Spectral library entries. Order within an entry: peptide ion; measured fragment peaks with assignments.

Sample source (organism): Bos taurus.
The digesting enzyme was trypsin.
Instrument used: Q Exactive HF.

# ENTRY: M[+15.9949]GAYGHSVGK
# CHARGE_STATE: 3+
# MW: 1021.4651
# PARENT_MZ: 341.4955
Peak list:
72.081 <367> imm(V)
74.060 <550> y1^2
84.045 <117>
84.081 <754> imm(K-17)
86.097 <306>
88.040 <52>
101.071 <80>
101.107 <69> imm(K)
102.055 <51>
110.071 <416> imm(H)
113.071 <64>
120.081 <138>
121.065 <97>
128.071 <52>
129.066 <67>
129.102 <798> y1-18
130.086 <317> y1-17
136.075 <367> imm(Y)
143.082 <52>
147.113 <422> y1
159.113 <87>
167.119 <62>
175.118 <116>
181.098 <75>
184.108 <59>
186.124 <75> y2-18
187.108 <73> y2-17
195.090 <62>
195.113 <999>
204.134 <286> y2
207.113 <59>
211.109 <59>
212.104 <49> b3-64
212.967 <74>
213.124 <76>
228.134 <215>
253.166 <66>
264.151 <130> y5^2
270.181 <107>
271.129 <245>
283.656 <80> y6-18^2
285.125 <163>
292.661 <421> y6^2
296.197 <92>
302.114 <173>
303.203 <72> y3
314.159 <227>
320.162 <505> precursor-64^3
323.211 <105>
324.157 <83>
328.641 <143>
331.690 <57>
332.190 <85>
335.821 <95> precursor-17^3
374.193 <181> y7^2
390.235 <246> y4
406.690 <85>
409.713 <72> y8^2
415.695 <85>
432.182 <118>
438.220 <88> y9^2
584.320 <96> y6
747.378 <51> y7
757.365 <76>
How sure: 99%

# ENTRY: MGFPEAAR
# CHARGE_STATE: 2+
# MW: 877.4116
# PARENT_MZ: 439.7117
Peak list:
70.066 <210> imm(P)
72.081 <289>
74.060 <75>
84.045 <103> imm(E-18)
84.081 <84>
86.097 <584>
87.056 <45>
88.040 <71>
101.071 <57>
102.055 <69> imm(E)
104.053 <315> imm(M)
110.072 <129>
112.087 <36> imm(R-17)
115.086 <21>
120.071 <34>
120.081 <999> imm(F)
129.102 <132>
130.086 <60>
136.076 <54>
143.118 <39>
145.097 <21>
147.113 <98>
157.134 <34>
158.092 <27> y1-17
161.074 <37> a2
171.113 <22>
173.128 <108>
175.119 <148> y1
185.165 <31>
189.069 <299> b2
199.108 <33> int PE-28
199.181 <30>
201.124 <53>
218.151 <23>
221.127 <115>
223.106 <22>
227.102 <53> int PE
249.123 <24>
272.147 <437> y5^2
303.577 <25>
313.153 <22>
313.657 <29>
314.159 <68>
317.193 <113> y3
321.659 <23>
336.138 <73> b3
338.179 <37>
345.681 <90> y6^2
392.669 <22>
403.205 <35>
430.751 <31>
431.244 <31>
446.235 <84> y4
500.297 <28>
526.264 <33> y5-17
543.287 <659> y5
543.383 <24>
626.303 <21>
628.337 <28>
629.342 <61>
677.389 <29>
690.355 <35> y6
747.374 <124> y7
856.522 <31>
How sure: 99%

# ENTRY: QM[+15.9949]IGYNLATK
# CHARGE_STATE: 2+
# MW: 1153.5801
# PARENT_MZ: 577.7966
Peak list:
84.045 <105> imm(Q-17)
84.081 <285> imm(K-17)
86.097 <999> imm(L/I)
101.071 <120> a1
102.055 <127>
102.192 <65>
110.071 <83>
120.081 <333>
129.102 <562> y1-18
130.086 <127> y1-17
136.076 <130> imm(Y)
147.112 <396> y1
158.093 <67>
167.081 <177>
173.093 <71> int AT
173.129 <706>
174.055 <145>
175.119 <94>
183.148 <126>
195.076 <257>
201.123 <191>
204.133 <239>
212.951 <87>
212.971 <222>
217.133 <155>
245.128 <131>
248.161 <403> y2
259.073 <679> b2-17
276.101 <191> b2
280.169 <92>
290.631 <81>
312.117 <80>
319.199 <145> y3
344.160 <111>
372.160 <120> b3-17
422.206 <130>
429.179 <159> b4-17
432.283 <140> y4
448.217 <73> int IGYN
473.249 <111>
488.278 <108>
503.223 <75>
503.720 <282>
504.716 <76>
529.274 <120>
536.792 <231>
546.325 <123> y5
559.788 <98>
560.247 <287>
568.794 <699> precursor-18^2
569.287 <260> precursor-17^2
603.147 <71>
644.301 <120>
705.296 <99> b6-18
709.386 <136> y6
745.379 <137>
748.380 <85>
766.408 <580> y7
795.294 <153>
796.290 <178>
818.383 <150> b7-18
819.371 <106> b7-17
879.492 <361> y8
909.396 <114>
How sure: 99%

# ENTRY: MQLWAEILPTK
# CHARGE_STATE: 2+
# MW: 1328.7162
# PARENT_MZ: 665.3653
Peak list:
102.055 <85> imm(E)
104.053 <622> imm(M)
120.081 <276>
129.102 <98> y1-18
136.075 <122>
147.113 <85> y1
149.074 <346>
159.090 <72> imm(W)
169.134 <76>
175.118 <98>
193.760 <62>
200.139 <83>
212.101 <65>
213.160 <64>
214.155 <73>
214.607 <62>
217.816 <75>
243.079 <174> b2-17
260.106 <999> b2
303.568 <113>
314.170 <90> int AEI
345.213 <722> y3
373.189 <329> b3
458.294 <153> y4
500.250 <125> int LWAE
537.245 <73>
571.383 <77> y5
585.329 <88>
771.459 <255> y7
789.754 <71>
825.891 <83>
887.564 <79>
957.540 <393> y8
1070.614 <333> y9
1071.630 <180>
How sure: 99%